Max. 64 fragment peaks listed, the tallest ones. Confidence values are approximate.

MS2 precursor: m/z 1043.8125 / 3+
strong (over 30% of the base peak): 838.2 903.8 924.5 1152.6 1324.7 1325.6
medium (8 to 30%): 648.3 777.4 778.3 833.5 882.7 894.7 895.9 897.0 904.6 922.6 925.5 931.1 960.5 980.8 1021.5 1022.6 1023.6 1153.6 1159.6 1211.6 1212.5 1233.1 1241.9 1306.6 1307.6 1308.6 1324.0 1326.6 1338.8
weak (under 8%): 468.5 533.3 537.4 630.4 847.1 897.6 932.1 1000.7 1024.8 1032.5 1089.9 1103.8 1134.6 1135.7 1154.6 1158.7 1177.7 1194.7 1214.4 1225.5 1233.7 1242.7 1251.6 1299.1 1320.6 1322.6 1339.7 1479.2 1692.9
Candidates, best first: {"VMVDESGDTNYLPGTLVSVLDFEDDNER": "high, 90%"}
Modifications: none; Elemental formula: C133H205N33O52S; Calculated mass: 3128.4132 Da; Precursor error: +0.8 ppm; Cleavages seen: 11 of 27; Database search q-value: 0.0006; Measured neutral mass: 3128.416 Da; Order not shown by the fragments: V1-D8, T9-Y11, P13-L16, L20-D21, D25-R28
Peak annotations: y4 at 533.3, y5-H2O at 630.4, y5 at 648.3, y6 at 777.4, y6 iso1 at 778.3, b8 at 833.5, b16-H2O++ at 838.2, b16++ at 847.1, y16-H2O++ at 894.7, y16++ at 903.8, y7 at 924.5, y7 iso1 at 925.5, b18-H2O++ at 931.1, y17++ at 960.5, b19-H2O++ at 980.8, y8-H2O at 1021.5, y8-NH3 at 1022.6, y8-NH3 iso1 at 1023.6, b21++ at 1103.8, y9-H2O at 1134.6, y9 at 1152.6, y9 iso1 at 1153.6, b11 at 1211.6, b11 iso1 at 1212.5, b23++ at 1241.9, y10 at 1251.6, b24++ at 1299.1, b12-H2O at 1306.6, b12-H2O iso1 at 1307.6, y11-H2O at 1320.6, b12 at 1324.7, b12 iso1 at 1325.6, y11 at 1338.8, y11 iso1 at 1339.7, b16 at 1692.9

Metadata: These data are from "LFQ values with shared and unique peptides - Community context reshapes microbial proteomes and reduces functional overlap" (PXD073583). Synthetic consortia of gut-derived bacteria were grown as single cultures, pairwise cultures and four-member communities in YCFA medium with wheat straw fiber or fructose as the carbon source. Proteomes of cell pellets and supernatants were profiled to test how community partners, versus carbon source, shape each species' protein abundance and functional overlap. Experimental condition: medium: YCFA medium. Digestion: trypsin. Fragmentation type: CID. Fragment m/z values are accurate only to about 0.5.